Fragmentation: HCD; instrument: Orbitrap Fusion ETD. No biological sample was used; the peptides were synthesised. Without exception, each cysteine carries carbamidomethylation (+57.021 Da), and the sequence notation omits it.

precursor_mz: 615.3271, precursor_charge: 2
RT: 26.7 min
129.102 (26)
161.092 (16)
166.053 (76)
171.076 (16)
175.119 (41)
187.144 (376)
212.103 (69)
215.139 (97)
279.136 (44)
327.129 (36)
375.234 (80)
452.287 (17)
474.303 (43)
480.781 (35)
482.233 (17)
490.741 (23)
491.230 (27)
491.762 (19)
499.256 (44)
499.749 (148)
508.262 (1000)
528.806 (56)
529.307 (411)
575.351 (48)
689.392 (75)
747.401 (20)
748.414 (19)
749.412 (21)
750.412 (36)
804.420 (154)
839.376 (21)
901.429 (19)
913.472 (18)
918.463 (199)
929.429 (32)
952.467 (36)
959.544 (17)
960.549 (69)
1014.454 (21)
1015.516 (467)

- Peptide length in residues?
  11 residues.

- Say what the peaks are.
  508.262  y9^2
1015.516  y9
187.144  a2
918.463  y8
804.420  y7
499.749  y9-NH3^2
215.139  b2
375.234  y3
689.392  y6
212.103  PN internal
575.351  y5
499.256  y9-H2O^2
474.303  y4
175.119  y1
327.129  PND internal
901.429  y8-NH3

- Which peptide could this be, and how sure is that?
  TIPNDNTVSLR, almost certain, 99%

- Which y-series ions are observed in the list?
  y1, y3, y4, y5, y6, y7, y8 and y9.

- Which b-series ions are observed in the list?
  b2.